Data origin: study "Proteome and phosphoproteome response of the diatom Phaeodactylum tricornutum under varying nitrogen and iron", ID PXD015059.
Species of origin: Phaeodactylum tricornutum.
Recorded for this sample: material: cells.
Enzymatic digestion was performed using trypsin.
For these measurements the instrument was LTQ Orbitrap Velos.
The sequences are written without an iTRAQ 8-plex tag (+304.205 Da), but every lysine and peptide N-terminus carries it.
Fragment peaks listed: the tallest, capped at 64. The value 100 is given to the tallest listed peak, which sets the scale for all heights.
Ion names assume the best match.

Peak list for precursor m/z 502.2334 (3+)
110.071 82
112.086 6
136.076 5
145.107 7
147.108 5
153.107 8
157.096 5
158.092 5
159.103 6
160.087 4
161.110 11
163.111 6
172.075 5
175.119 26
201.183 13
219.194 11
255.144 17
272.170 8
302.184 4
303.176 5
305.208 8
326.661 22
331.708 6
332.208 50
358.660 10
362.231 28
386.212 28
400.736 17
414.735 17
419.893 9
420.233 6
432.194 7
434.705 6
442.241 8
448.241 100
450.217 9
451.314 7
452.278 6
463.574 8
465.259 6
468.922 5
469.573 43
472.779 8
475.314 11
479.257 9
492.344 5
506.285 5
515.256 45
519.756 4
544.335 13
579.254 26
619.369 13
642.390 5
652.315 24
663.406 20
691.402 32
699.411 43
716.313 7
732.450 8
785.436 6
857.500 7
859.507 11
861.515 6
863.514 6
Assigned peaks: y1 = 175.119, y2 = 303.176, y3 = 450.217, y4 = 579.254, y5 = 716.313, y5(2+) = 358.660, y6(2+) = 432.194, b1 = 362.231, b2 = 475.314, y1-NH3 = 158.092, y3-CH4SO = 386.212, y4-CH4SO = 515.256, y5-CH4SO = 652.315, y5-CH4SO(2+) = 326.661, b3-H3PO4 = 544.335, b4-H3PO4 = 691.402, b5-H3PO4(2+) = 414.735, b6-H3PO4(2+) = 479.257, p-H3PO4(3+) = 469.573, imm. H = 110.071, imm. R-NH3 = 112.086
Proposed peptides:
1) GLS(+79.97)FHEM(+15.99)QR, confident
Modified residues: phosphorylation on S3 and oxidation on M7 | Molecular formula: C54[13C]7H98N18[15N]O21PS | Theoretical neutral mass: 1503.6848 Da | Error: -4.3 ppm | Matched intensity: 47% | Backbone bonds with an ion: 8 of 8 | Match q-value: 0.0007 | From protein: THIF-type NAD/FAD binding fold domain-containing protein (PTTT1_LOCUS38718, A0A8J9SER1) | Species: Phaeodactylum tricornutum